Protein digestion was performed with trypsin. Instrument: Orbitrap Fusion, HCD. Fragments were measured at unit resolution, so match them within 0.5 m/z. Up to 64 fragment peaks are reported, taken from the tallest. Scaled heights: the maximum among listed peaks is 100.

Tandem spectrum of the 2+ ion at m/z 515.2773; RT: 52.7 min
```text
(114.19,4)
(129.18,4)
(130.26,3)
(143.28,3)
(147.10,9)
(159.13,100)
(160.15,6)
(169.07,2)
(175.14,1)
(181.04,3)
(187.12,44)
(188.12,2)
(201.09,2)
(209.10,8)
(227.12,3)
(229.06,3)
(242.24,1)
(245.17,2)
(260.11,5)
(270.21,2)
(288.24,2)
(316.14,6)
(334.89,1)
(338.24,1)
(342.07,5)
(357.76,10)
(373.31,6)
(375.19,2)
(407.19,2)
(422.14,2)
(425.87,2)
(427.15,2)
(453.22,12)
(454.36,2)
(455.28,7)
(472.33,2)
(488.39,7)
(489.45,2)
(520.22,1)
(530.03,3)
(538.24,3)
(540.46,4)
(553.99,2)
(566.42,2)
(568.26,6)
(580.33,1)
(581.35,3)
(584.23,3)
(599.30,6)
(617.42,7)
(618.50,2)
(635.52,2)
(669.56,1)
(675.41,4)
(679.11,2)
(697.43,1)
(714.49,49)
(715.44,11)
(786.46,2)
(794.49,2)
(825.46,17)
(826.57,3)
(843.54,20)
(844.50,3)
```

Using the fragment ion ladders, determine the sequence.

Neutral mass 1028.540 Da (precursor m/z 515.2773, 2+).

y ladder (C-terminus first), start = water + proton (19.018):
y1 147.10: +128.08 = K/Q
y2 260.11: +113.01 = L/I
y3 373.31: +113.20 = L/I
y4 488.39: +115.08 = D
y5 617.42: +129.03 = E
y6 714.49: +97.07 = P
y7 843.54: +129.05 = E
MH+ minus the last y ion: 186.01 = perhaps W, or A + D, or E + G, or S + V (order unknown)

Starting from a proton (1.007), the b series reads from the N-terminus:
b? 187.12: +186.11 = perhaps W, or A + D, or E + G, or S + V (order unknown)
b? 316.14: +129.02 = E

Putting the steps together: [186.11 Da]EPEDLL(K/Q). This is not a full sequence. Mass does not tell L from I, so L stands for either.

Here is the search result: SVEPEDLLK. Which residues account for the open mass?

Gap 186.11 -> SV (186.100)
The peptide's calculated mass is 1028.539 Da.

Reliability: 0.99
Peaks accounted for: y1 147.10; y2 260.11; y3 373.31; y4 488.39; y5 617.42; y6 714.49; y6^2+ 357.76; y7 843.54; b2 187.12; b3 316.14; y1-H2O 129.18; y5-H2O 599.30; y7-H2O 825.46; a2 159.13; y4 M+1 489.45; y5 M+1 618.50; y6 M+1 715.44; y7 M+1 844.50